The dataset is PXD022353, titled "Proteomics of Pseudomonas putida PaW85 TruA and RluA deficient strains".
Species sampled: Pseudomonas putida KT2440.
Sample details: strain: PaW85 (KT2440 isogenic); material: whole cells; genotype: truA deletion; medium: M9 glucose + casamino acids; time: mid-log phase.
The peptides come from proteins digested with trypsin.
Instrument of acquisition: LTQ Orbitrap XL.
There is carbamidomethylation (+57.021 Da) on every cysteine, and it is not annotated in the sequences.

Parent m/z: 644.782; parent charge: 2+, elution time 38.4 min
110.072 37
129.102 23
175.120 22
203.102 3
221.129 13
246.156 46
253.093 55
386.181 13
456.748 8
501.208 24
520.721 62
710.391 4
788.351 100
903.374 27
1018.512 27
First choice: TFHDPSQDDAR
Confidence: 99%
Formula: C53H77N17O21; Backbone bonds with an ion: 5 of 10; Protein match: Succinate--CoA ligase [ADP-forming] subunit beta (sucC, Q88FB2); Species: Pseudomonas putida; Observed mass: 1287.549 Da; Stretches of unproven order: T1-F2, P5-D9
Marked peaks: H immonium = 110.072; y1 = 175.120; a2 = 221.129; y2 = 246.156; internal HD = 253.093; b3 = 386.181; b4 = 501.208; y9^2+ = 520.721; y7 = 788.351; y8 = 903.374